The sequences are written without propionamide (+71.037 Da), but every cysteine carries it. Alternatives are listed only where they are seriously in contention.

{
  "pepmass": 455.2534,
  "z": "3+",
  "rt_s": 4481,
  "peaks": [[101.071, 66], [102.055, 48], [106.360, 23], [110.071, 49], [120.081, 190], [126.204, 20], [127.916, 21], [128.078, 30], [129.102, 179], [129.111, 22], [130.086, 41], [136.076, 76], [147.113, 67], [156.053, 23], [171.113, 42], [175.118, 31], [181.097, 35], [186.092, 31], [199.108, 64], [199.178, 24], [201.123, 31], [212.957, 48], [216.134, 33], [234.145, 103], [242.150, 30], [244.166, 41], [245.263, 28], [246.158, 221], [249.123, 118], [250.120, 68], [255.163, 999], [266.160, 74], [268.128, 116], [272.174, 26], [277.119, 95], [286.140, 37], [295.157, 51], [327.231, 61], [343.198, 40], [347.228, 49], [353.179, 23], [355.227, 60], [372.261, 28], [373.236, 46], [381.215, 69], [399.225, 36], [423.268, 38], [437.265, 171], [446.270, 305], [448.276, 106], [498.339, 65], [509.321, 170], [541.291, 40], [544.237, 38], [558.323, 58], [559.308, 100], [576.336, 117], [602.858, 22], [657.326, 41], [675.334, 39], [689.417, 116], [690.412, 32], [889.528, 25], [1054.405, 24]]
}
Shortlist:
- FEPTSILQTLSK | 0.99
Explained intensity: 36%; Cleavages seen: 8 of 11; Protein match: medium-chain acyl-CoA ligase (ACSM3, F1MES1); Protein positions: 306-317; Protein's organism: Bos taurus; Measured neutral mass: 1362.738 Da; Order not shown by the fragments: F1-E2, P3-T4, S5-I6
Assignments: 101.071 (immonium Q), 102.055 (immonium E), 120.081 (immonium F), 129.102 (y1-H2O), 130.086 (y1-NH3), 147.113 (y1), 216.134 (y2-H2O), 234.145 (y2), 249.123 (a2), 268.128 (int PTS-H2O), 277.119 (b2), 286.140 (int PTS), 343.198 (int LQT), 347.228 (y3), 399.225 (int PTSI), 448.276 (y4), 544.237 (b5-H2O), 558.323 (y5-H2O), 559.308 (y5-NH3), 576.336 (y5), 657.326 (b6-H2O), 675.334 (b6), 689.417 (y6), 889.528 (y8)

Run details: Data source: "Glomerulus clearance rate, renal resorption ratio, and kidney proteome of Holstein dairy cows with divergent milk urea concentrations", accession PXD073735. Biological source: Bos taurus. Protease for the digest: trypsin. Tandem mass spectra were obtained on Q Exactive HF.